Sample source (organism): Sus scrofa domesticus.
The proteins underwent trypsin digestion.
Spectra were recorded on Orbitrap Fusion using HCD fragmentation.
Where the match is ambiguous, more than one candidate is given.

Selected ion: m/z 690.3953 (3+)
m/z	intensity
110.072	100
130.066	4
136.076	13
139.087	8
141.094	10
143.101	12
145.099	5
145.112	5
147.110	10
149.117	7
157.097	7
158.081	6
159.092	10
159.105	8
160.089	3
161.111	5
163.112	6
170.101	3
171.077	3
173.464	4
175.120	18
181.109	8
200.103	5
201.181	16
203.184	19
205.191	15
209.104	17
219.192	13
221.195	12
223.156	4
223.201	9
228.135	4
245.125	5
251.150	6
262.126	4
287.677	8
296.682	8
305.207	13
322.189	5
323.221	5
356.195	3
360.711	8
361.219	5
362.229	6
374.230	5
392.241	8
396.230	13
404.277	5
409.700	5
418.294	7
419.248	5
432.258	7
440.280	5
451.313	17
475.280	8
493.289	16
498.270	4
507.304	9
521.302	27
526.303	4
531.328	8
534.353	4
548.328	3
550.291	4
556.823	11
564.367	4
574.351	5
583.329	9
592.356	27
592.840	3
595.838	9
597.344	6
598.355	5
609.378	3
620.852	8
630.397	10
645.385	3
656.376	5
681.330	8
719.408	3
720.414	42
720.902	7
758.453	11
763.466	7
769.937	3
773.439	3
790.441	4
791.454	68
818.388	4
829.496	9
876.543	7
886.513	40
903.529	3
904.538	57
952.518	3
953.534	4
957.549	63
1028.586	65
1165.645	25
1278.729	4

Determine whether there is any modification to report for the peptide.
Yes, this peptide carries an iTRAQ 8-plex tag on the N-terminus.

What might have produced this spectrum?
[iTRAQ8plex]-STVQALHAAGAQVVAVSR (99%)

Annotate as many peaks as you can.
m/z 175.120: y1
m/z 361.219: y3
m/z 432.258: y4
m/z 531.328: y5
m/z 630.397: y6
m/z 758.453: y7
m/z 829.496: y8
m/z 886.513: y9
m/z 957.549: y10
m/z 1028.586: y11
m/z 1165.645: y12
m/z 583.329: y12²⁺
m/z 1278.729: y13
m/z 526.303: y16³⁺
m/z 392.241: b1
m/z 493.289: b2
m/z 592.356: b3
m/z 720.414: b4
m/z 791.454: b5
m/z 904.538: b6
m/z 521.302: b7²⁺
m/z 556.823: b8²⁺
m/z 620.852: b10²⁺
m/z 656.376: b11²⁺
m/z 769.937: b13²⁺
m/z 245.125: y2-NH3
m/z 475.280: b2-H2O
m/z 574.351: b3-H2O
m/z 773.439: b5-H2O
m/z 564.367: a3
m/z 763.466: a5
m/z 876.543: a6
m/z 181.109: HA-CO internal
m/z 200.103: QA internal
m/z 209.104: HA internal
m/z 223.156: LH-CO internal
m/z 228.135: VQ internal
m/z 251.150: LH internal
m/z 322.189: ALH internal
m/z 356.195: GAQV internal
m/z 110.072: imm H